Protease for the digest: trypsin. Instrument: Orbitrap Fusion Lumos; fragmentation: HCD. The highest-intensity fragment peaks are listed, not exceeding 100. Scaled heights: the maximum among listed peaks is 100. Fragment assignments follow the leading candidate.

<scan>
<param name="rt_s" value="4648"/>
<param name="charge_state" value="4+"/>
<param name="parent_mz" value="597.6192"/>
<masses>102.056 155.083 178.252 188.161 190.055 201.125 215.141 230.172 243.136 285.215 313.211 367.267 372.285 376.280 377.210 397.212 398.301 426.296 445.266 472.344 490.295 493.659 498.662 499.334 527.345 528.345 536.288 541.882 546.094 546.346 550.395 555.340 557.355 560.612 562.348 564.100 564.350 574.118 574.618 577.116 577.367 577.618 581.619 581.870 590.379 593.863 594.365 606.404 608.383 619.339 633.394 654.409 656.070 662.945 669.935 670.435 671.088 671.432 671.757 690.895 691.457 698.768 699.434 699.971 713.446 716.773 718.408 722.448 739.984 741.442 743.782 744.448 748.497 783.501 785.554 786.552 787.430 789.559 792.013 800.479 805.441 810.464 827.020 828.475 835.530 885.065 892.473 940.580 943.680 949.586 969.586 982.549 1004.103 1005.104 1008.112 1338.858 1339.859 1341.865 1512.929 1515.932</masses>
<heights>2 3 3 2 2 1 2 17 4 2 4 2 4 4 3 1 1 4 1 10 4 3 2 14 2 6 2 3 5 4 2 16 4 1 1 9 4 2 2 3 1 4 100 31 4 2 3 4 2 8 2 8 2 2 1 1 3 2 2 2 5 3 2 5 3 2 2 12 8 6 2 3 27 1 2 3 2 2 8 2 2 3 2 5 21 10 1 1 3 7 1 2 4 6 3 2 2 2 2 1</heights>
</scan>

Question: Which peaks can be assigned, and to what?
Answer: y(1) 376.280, y(4) 943.680, y(4)²⁺ 472.344, y(5)²⁺ 550.395, y(5)³⁺ 367.267, y(8)²⁺ 699.971, y(9)²⁺ 748.497, y(9)³⁺ 499.334, y(10)²⁺ 792.013, y(10)³⁺ 528.345, y(11)²⁺ 835.530, y(11)³⁺ 557.355, y(12)²⁺ 885.065, y(12)³⁺ 590.379, y(13)²⁺ 949.586, y(13)³⁺ 633.394, y(14)³⁺ 671.088, b(1) 377.210, b(2) 490.295, b(3) 619.339, b(4) 718.408, b(5) 805.441, b(6) 892.473, y(5)-NH3²⁺ 541.882, y(6)-NH3²⁺ 606.404, y(7)-NH3²⁺ 662.945, y(8)-NH3²⁺ 691.457, y(9)-NH3²⁺ 739.984, y(10)-NH3²⁺ 783.501, y(11)-NH3²⁺ 827.020, y(13)-H2O²⁺ 940.580, b(2)-CH4SO 426.296, b(3)-CH4SO 555.340, b(4)-CH4SO 654.409, b(5)-CH4SO 741.442, b(5)-H2O 787.430, b(6)-CH4SO 828.475, b(8)-CH4SO 982.549, parent-CH4SO⁴⁺ 581.619, int(PGLE) 397.212, immonium E 102.056, tag ion 230.172, parent-CH4SO⁴⁺ iso1 581.870

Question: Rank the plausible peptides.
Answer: [TMT6plex]-M[Oxidation]LEVSSPGLERPLK[TMT6plex]K[TMT6plex]
Certainty: high, 99%

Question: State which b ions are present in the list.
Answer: b1, b2, b3, b4, b5 and b6.

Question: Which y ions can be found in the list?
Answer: y1, y4, y5, y8, y9, y10, y11, y12, y13 and y14.

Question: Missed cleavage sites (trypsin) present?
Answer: 1 left uncut: after K14.

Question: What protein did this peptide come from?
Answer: Ribosome maturation factor RimP (rimP, B8FR10), residues 75 to 89.